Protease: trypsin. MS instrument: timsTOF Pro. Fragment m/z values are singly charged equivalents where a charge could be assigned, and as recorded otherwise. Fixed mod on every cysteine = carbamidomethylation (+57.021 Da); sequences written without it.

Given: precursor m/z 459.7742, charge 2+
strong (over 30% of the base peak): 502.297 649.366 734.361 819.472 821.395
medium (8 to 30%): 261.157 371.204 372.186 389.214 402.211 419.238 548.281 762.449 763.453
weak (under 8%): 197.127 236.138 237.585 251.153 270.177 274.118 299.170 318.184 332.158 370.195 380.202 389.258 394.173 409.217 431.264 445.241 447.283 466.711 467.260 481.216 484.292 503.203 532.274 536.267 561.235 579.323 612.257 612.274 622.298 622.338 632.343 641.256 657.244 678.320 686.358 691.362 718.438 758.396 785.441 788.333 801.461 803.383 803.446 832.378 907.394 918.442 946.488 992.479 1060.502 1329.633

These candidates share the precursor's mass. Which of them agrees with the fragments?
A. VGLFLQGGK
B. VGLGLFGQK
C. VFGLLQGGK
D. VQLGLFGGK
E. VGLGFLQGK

A - VGLFLQGGK. b and y ions with a match: 6 for A, 4 for B, 4 for C, 2 for D and 4 for E.

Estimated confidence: 0.99
Interpreted peaks: 819.472 (y_8), 649.366 (y_6), 502.297 (y_5), 372.186 (y_4-NH3), 261.157 (y_3), 389.214 (y_4), 762.449 (y_7), 371.204 (y_4-H2O), 632.343 (y_6-NH3), 431.264 (internal GLFL), 299.170 (internal LQG)